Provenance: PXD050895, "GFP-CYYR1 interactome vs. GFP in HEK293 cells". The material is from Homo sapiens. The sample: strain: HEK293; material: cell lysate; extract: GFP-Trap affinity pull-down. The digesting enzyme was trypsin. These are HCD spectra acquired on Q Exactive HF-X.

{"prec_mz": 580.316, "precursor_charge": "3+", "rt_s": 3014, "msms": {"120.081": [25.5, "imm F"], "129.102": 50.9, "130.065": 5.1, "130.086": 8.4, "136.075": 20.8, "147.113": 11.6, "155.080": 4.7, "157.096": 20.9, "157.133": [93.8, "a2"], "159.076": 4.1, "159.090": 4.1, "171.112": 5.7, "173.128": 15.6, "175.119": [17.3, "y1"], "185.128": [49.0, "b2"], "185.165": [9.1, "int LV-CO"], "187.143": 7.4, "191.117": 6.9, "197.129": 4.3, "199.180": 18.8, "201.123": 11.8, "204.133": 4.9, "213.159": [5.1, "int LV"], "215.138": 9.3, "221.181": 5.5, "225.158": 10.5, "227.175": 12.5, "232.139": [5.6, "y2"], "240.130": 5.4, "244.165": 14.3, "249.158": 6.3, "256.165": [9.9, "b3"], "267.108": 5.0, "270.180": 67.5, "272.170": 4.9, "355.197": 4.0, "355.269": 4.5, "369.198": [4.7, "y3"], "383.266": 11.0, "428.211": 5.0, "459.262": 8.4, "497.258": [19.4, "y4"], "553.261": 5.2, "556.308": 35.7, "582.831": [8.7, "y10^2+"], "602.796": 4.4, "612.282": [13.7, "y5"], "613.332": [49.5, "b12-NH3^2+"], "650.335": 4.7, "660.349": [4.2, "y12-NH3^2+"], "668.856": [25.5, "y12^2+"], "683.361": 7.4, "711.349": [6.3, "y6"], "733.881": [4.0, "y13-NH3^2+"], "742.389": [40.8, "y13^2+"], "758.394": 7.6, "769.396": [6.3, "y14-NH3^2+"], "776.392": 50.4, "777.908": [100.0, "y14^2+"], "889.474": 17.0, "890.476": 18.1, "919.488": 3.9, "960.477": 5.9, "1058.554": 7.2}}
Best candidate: ALAFGDRIALVDQHGR, probability 0.99
Modified residues: none
Chemical formula: C76H123N25O22
Calculated mass: 1737.9275 Da
Matched intensity: 48%
Backbone bonds with an ion: 10 of 15
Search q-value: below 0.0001
Source protein: Malonate--CoA ligase ACSF3, mitochondrial (ACSF3, Q4G176)
Location: 50-65
Protein's organism: Homo sapiens
Precursor neutral mass: 1737.926 Da